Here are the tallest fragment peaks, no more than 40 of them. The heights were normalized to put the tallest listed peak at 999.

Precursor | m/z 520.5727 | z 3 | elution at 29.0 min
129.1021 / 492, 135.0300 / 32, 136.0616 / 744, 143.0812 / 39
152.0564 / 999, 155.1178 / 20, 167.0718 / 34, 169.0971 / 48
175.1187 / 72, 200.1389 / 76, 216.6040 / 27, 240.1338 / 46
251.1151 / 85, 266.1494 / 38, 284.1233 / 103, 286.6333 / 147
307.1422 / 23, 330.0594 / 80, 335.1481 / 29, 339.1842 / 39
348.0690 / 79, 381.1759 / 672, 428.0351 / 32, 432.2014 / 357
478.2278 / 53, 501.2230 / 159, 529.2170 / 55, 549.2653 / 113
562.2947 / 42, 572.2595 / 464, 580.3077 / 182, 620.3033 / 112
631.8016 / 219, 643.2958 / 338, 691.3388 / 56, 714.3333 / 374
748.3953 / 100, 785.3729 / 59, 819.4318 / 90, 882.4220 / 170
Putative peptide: AKPPADPAAAAS(+79.97)PC(+57.02)R
Match probability: 99%
Molecular formula: C62H103N20O23PS
Calculated mass: 1558.6963 Da
Error: -0.0 ppm
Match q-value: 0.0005
Species: Homo sapiens
Observed mass: 1558.696 Da
Peak annotations:
internal PPAD 381.1759
y5-H3PO4 572.2595
y7-H3PO4 714.3333
y3 432.2014
y6-H3PO4 643.2958
y13-H3PO4++ 631.8016
b6 580.3077
y9-H3PO4 882.4220
y4-H3PO4 501.2230
y5-H3PO4++ 286.6333
internal PPADPA 549.2653
internal PAD 284.1233
b8 748.3953
b9 819.4318
y4-H3PO4++ 251.1151
b2 200.1389
y1 175.1187
y8-H3PO4 785.3729
internal PPADP 478.2278
internal PA 169.0971
internal PAA 240.1338
b6-H2O 562.2947
b7++ 339.1842
internal AA 143.0812
internal PPA 266.1494
y2 335.1481
y3++ 216.6040

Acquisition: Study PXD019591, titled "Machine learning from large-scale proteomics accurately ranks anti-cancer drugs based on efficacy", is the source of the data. Derived from Homo sapiens. Conditions of this sample: material: cancer cell line. Enzyme: trypsin. Instrument | Q Exactive Plus.